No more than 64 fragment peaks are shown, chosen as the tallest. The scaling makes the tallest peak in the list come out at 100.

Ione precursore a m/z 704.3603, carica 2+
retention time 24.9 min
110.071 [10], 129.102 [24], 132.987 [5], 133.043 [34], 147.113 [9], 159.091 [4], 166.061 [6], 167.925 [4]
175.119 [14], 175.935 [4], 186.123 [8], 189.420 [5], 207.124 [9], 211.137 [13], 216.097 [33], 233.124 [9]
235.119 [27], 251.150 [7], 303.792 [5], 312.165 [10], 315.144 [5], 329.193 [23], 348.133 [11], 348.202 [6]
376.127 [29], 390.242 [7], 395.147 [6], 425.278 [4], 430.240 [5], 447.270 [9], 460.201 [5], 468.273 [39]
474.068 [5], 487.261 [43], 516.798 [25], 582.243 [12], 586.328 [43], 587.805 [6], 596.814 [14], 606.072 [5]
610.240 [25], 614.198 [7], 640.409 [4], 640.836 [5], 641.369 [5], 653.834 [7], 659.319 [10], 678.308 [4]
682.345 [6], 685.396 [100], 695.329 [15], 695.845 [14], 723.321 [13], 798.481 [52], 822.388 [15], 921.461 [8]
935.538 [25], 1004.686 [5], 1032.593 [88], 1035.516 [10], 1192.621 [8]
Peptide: TNC[Carbamidomethyl]PHIVVGTPGR
Probability: 0.99
Modified residues: carbamidomethylation on C3; Matched intensity: 81%; Backbone bonds with an ion: 11 of 12; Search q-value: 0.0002; Observed mass: 1406.706 Da
Annotated peaks: imm. H = 110.071 | imm. C(cam) = 133.043 | y(1) = 175.119 | int. PH-CO = 207.124 | b(2) = 216.097 | int. PH = 235.119 | int. HI = 251.150 | y(3)-NH3 = 312.165 | y(3) = 329.193 | a(3) = 348.133 | int. PHI = 348.202 | b(3) = 376.127 | int. C[Carbamidomethyl]PH = 395.147 | y(4) = 430.240 | int. PHIV = 447.270 | y(9)++ = 468.273 | y(5) = 487.261 | y(10)++ = 516.798 | a(5) = 582.243 | y(6) = 586.328 | y(11)-H2O++ = 587.805 | y(11)++ = 596.814 | b(5) = 610.240 | y(12)++ = 653.834 | y(7) = 685.396 | a(6) = 695.329 | parent-NH3++ = 695.845 | b(6) = 723.321 | y(8) = 798.481 | b(7) = 822.388 | b(8) = 921.461 | y(9) = 935.538 | y(10) = 1032.593 | y(11) = 1192.621

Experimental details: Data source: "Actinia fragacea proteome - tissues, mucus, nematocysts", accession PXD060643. organism=Actinia fragacea. Sample details: material: nematocysts; extract: SDT buffer protein extract, trypsin digest. The protease used was trypsin. For these measurements the instrument was Q Exactive HF.